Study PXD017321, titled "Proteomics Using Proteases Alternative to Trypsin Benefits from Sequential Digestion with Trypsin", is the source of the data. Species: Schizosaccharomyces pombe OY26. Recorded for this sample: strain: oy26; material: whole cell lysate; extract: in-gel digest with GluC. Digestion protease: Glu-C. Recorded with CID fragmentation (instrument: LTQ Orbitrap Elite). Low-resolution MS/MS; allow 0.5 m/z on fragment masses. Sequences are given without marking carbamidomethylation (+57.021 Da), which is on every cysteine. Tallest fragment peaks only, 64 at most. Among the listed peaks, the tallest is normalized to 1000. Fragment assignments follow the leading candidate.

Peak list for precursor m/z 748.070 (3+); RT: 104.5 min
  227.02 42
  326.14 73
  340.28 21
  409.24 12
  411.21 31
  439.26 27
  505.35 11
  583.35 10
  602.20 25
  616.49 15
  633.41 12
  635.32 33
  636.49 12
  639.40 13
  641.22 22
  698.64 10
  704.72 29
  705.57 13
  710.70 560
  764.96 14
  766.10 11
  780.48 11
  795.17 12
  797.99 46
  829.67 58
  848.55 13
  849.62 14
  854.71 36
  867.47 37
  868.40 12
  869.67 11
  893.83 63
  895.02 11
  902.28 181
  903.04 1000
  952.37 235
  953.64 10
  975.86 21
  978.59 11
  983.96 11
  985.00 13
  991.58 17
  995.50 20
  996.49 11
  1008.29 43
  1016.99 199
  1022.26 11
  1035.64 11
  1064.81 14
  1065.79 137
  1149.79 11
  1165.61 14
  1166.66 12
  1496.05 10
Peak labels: 867.47 (y7+); 995.50 (y8+ +Q); 641.22 (y11++ +DAV); 902.28 (y16++); 602.20 (y16+++); 952.37 (y17++ +V); 635.32 (y17+++); 1016.99 (y18++ +E); 710.70 (y19+++ +P); 340.28 (b3+ +IPE); 439.26 (b4+ +V); 829.67 (b8-H2O+); 411.21 (a4+); 868.40 (y7+ 13C); 996.49 (y8+ 13C)
Peptide: IPEVPLVVDDAVQSFQKTKE
Confidence in the match: high, 99%
Mods: none | Elemental formula: C101H164N24O33 | Calculated monoisotopic mass: 2241.1893 Da | Matched intensity: 44% | Bond coverage: 7 of 19 | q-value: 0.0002 | Measured neutral mass: 2241.188 Da | Stretches of unproven order: P5-D9, D10-V12, S14-E20